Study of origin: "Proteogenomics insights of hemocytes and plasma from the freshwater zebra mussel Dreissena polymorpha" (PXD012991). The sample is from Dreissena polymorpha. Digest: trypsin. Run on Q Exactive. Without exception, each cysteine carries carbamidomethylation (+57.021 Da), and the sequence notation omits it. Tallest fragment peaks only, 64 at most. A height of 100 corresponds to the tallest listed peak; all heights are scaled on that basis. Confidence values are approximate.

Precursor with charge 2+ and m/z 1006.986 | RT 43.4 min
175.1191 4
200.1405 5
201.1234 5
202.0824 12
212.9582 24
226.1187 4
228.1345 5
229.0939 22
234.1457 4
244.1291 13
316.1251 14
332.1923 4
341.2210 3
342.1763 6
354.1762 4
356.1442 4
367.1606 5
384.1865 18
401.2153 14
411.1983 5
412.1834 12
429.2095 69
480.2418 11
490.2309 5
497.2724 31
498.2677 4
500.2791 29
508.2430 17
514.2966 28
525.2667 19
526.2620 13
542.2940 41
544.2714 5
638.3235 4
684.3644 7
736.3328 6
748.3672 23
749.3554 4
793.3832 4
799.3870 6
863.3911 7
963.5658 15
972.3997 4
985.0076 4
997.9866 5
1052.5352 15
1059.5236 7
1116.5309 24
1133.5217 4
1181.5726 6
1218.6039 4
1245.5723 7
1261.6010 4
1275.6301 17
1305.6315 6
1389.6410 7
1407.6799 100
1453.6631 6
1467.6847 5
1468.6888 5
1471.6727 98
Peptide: LSNNIPEEGPVDTM[Oxidation]PAGQK
Confidence: almost certain
Mods: oxidation on M14 | Theoretical neutral mass: 2011.9521 Da | Intensity explained: 71% | Bonds covered: 10 of 18 | Source protein: Cation-transporting P-type ATPase N-terminal domain-containing protein (DPMN_121501, A0A9D4JTL6) | Location: 473-491 | Organism: Dreissena polymorpha | Neutral mass: 2011.957 Da | Order taken from the database: L1-S2, P6-E7, P10-V11, T13-M14, P15-A16, G17-K19
Matched peaks:
1407.68  y14-CH4SO
1471.67  y14
429.21  b4
542.29  b5
500.28  y5
514.30  a5
1116.53  y11
748.37  y7
229.09  internal-NN
525.27  b5-NH3
1052.54  y11-CH4SO
316.13  internal-SNN
401.22  a4
412.18  b4-NH3
202.08  internal-SN
684.36  y7-CH4SO
863.39  y8
1245.57  y12
1059.52  y10
1453.66  y14-H2O
342.18  internal-NNI
1181.57  y12-CH4SO
736.33  y14²⁺
200.14  internal-NI-CO
997.99  precursor-H2O²⁺
411.20  b4-H2O
201.12  b2
228.13  internal-NI
226.12  internal-PAG
332.19  y3
356.14  internal-PEE
354.18  internal-PAGQ